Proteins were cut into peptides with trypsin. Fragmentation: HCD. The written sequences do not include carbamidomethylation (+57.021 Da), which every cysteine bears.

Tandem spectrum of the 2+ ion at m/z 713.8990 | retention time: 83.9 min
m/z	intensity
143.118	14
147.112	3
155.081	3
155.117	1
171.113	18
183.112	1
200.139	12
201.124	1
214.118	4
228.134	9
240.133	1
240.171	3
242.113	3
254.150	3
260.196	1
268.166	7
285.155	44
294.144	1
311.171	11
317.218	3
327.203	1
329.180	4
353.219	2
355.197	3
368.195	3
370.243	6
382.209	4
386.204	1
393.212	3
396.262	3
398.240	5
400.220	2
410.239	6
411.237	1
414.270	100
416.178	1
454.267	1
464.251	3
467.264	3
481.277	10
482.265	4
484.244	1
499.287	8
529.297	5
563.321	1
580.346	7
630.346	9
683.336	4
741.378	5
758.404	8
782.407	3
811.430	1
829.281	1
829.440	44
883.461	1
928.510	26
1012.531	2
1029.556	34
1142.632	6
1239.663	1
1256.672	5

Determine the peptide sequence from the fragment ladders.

Neutral mass 1425.783 Da (precursor m/z 713.8990, 2+).

Stepping through the y ions from the C-terminus, beginning from water plus a proton (19.018):
y1 147.112: +128.094 = K
y2 260.196: +113.084 = L/I
y3 317.218: +57.022 = G
y4 414.270: +97.052 = P
y5 529.297: +115.027 = D
y6 630.346: +101.049 = T
y7 758.404: +128.058 = Q
y8 829.440: +71.036 = A
y9 928.510: +99.070 = V
y10 1029.556: +101.046 = T
y11 1142.632: +113.076 = L/I
y12 1256.672: +114.040 = N
Last y ion to whole peptide (MH+): 170.12 = a gap that may be A + V, or G + L/I (this step gives no order)

Here is the b series, read from the N-terminus and starting from a proton (1.007):
b2 171.113: +170.106 = a gap that may be A + V, or G + L/I (this step gives no order)
b3 285.155: +114.042 = N
b4 398.240: +113.085 = L/I
b5 499.287: +101.047 = T

What the steps support is [170.106 Da]NLTVAQTDPGLK; they leave the rest open. L = Leu or Ile.

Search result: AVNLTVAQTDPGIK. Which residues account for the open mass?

AV weighs 170.106, for the gap of 170.106.
Peptide mass: 1425.783 Da (calculated).

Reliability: secure
Peaks accounted for:
y4+ 414.270
y8+ 829.440
b3+ 285.155
y10+ 1029.556
y9+ 928.510
b2+ 171.113
a2+ 143.118
int. NL-CO 200.139
int. NLT-H2O 311.171
b5-H2O+ 481.277
int. NL 228.134
y6+ 630.346
y7+ 758.404
b5+ 499.287
b6-H2O+ 580.346
int. PGI 268.166
y11+ 1142.632
a4+ 370.243
y5+ 529.297
b4+ 398.240
y7-NH3+ 741.378
y12+ 1256.672
int. NLT 329.180
b5-NH3+ 482.265
int. VN 214.118
y1+ 147.112
y4-H2O+ 396.262
int. PG 155.081
y3+ 317.218
int. TVAQ 400.220
y10-NH3+ 1012.531
int. TV-H2O 183.112
int. AQTD 416.178
y8-H2O+ 811.430
int. TV 201.124
int. VNL 327.203
y2+ 260.196
y12-NH3+ 1239.663